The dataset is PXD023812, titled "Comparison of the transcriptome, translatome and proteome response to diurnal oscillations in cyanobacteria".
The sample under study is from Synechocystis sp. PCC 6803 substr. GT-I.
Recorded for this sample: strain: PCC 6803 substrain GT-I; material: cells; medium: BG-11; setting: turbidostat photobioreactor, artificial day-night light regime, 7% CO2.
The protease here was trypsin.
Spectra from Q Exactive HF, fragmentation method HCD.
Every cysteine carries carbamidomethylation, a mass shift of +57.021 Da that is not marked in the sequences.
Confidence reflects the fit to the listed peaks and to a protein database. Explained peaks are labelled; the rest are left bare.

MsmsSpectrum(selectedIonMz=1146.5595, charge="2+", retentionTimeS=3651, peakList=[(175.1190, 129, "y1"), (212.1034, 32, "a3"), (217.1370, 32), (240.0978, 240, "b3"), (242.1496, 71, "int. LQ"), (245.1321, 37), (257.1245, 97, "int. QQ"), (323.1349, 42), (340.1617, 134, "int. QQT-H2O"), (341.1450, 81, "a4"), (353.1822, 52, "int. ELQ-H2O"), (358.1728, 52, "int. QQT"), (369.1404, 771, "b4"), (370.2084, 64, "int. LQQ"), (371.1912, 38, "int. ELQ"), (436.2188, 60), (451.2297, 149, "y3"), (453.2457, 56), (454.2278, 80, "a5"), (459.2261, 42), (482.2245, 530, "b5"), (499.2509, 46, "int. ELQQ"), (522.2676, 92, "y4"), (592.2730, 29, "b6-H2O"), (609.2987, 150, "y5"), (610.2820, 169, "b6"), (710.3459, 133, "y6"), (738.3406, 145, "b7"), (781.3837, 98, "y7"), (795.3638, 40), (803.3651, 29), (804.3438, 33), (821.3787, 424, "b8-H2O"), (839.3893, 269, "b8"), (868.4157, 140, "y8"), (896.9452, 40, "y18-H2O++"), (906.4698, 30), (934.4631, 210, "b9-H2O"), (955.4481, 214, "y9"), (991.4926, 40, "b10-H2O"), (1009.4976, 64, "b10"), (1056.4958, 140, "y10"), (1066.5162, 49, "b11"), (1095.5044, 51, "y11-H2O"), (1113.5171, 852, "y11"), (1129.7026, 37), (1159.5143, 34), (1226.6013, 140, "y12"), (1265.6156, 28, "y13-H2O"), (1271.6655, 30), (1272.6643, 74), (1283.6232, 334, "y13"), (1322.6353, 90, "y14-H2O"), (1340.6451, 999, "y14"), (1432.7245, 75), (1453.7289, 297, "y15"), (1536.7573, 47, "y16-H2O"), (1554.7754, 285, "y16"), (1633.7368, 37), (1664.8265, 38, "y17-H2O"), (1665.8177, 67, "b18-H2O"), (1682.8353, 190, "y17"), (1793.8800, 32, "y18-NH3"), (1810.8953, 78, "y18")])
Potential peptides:
  AN[-17.0265]AELQQTLGGLGTSSATSAFER: favoured